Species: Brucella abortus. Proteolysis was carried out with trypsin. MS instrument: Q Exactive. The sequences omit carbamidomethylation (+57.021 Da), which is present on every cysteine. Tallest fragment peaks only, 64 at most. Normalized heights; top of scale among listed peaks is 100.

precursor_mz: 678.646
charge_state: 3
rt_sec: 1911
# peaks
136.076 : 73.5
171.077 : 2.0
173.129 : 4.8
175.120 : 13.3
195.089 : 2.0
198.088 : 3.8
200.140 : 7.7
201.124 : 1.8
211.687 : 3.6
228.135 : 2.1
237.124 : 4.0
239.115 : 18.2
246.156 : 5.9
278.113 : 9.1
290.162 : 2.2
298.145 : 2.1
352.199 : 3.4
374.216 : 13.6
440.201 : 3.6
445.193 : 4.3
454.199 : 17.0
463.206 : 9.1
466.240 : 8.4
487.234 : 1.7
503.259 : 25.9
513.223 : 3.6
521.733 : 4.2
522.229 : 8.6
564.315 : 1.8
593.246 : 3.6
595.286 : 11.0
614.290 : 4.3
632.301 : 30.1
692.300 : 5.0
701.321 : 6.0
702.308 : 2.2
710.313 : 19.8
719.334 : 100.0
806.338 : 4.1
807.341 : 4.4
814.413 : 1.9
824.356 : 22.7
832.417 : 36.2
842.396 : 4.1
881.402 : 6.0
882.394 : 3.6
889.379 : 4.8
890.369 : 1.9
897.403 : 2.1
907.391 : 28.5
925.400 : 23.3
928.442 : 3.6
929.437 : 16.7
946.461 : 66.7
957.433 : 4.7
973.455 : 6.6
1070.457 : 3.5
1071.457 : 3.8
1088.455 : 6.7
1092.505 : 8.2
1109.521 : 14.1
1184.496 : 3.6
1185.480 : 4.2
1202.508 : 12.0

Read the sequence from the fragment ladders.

A precursor at m/z 678.646 with charge 3+ means a neutral mass of 2032.916 Da.

y-ion series, C-terminus onward, starting at 19.018 (water plus a proton):
y1 175.120: +156.102 = R
y2 246.156: +71.036 = A
y3 374.216: +128.060 = Q
y4 503.259: +129.043 = E
y5 632.301: +129.042 = E
y6 719.334: +87.033 = S
y7 832.417: +113.083 = L/I
y8 946.461: +114.044 = N
y9 1109.521: +163.060 = Y
Delta (MH+ - last y): 924.40 = a gap (residues unknown)

b fragments, read from the N-terminus, starting with one proton (1.007):
b2 239.115: +238.108 = perhaps H + T (order unknown)
b3 352.199: +113.084 = L/I
b4 466.240: +114.041 = N
b5 595.286: +129.046 = E
b6 710.313: +115.027 = D
b7 824.356: +114.043 = N
b8 925.400: +101.044 = T
b9 1088.455: +163.055 = Y
b10 1202.508: +114.053 = N

Putting the steps together: <238.108>LNEDNTYNLSEEQAR. This is not a full sequence. L is written for L/I.

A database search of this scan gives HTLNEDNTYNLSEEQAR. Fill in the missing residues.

Gap 238.108 -> HT (238.107)
The peptide's calculated mass is 2032.909 Da.

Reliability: high, 99%
Matched peaks: immonium Y at 136.08, int LS-CO at 173.13, y1 at 175.12, int LN-CO at 200.14, int LS at 201.12, int LN at 228.14, b2 at 239.12, y2 at 246.16, int YN at 278.11, b5^2 at 298.15, b3 at 352.20, y3 at 374.22, b8-H2O^2 at 454.20, b8^2 at 463.21, b4 at 466.24, y4 at 503.26, b10-NH3^2 at 593.25, b5 at 595.29, y5-H2O at 614.29, y5 at 632.30, b6-H2O at 692.30, y6-H2O at 701.32, y6-NH3 at 702.31, b6 at 710.31, y6 at 719.33, b7-H2O at 806.34, y7-H2O at 814.41, b7 at 824.36, y7 at 832.42, a8 at 897.40, b8-H2O at 907.39, b8 at 925.40, y8-H2O at 928.44, y8-NH3 at 929.44, y8 at 946.46, b9-H2O at 1070.46, b9-H2O+i at 1071.46, b9 at 1088.46, y9-NH3 at 1092.51, y9 at 1109.52, b10-H2O at 1184.50, b10-NH3 at 1185.48, b10 at 1202.51